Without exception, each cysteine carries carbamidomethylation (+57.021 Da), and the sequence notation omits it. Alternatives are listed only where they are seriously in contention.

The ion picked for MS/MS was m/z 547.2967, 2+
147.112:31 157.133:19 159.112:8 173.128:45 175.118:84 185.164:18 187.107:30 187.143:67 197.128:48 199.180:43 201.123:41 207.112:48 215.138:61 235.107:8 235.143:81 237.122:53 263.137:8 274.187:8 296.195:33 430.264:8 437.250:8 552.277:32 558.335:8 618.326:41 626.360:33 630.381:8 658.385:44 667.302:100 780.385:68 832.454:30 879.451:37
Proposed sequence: LTVLDN[Deamidated]YVR (0.98)
Theoretical neutral mass: 1092.5815 Da; Intensity explained: 63%; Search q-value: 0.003; Observed mass: 1092.579 Da
Peak identities: 175.118 y1, 274.187 y2, 437.250 y3, 552.277 y4, 667.302 y5, 780.385 y6, 879.451 y7, 215.138 b2, 197.128 b2-H2O, 296.195 b3-H2O, 187.143 a2, 173.128 int TV-CO, 201.123 int TV, 235.143 int YV-CO, 263.137 int YV

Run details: Experimental condition: organism: Homo sapiens; material: dental calculus (ancient). Digestion was done with trypsin. Instrument | Q Exactive HF.